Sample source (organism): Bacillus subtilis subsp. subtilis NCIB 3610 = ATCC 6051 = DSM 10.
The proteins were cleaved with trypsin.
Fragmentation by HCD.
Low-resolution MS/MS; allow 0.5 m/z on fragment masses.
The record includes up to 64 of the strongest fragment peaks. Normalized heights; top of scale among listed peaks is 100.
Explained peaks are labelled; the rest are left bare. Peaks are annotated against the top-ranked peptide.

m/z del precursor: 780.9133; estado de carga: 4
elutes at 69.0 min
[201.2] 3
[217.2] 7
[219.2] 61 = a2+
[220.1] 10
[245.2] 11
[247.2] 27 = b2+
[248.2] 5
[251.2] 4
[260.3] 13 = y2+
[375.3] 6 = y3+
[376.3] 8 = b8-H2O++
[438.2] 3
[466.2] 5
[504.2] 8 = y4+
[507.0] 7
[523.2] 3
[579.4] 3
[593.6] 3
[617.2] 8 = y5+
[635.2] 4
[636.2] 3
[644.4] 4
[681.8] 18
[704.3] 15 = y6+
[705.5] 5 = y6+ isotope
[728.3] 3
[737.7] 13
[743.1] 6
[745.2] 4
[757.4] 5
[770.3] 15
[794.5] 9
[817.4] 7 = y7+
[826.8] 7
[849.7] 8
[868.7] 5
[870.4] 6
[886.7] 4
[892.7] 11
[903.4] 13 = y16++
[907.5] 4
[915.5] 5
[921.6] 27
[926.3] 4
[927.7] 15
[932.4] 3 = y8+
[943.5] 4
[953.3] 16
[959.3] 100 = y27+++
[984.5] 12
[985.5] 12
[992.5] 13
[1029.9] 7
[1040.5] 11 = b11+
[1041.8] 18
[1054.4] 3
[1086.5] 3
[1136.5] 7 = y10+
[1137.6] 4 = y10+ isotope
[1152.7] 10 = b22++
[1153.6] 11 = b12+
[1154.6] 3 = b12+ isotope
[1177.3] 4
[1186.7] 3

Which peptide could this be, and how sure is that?
FVLSAGHGSALLYSMLHLSGFDLSIEDLK (confidence 90%)

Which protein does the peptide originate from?
Transketolase (tkt, P45694), residues 61 to 89.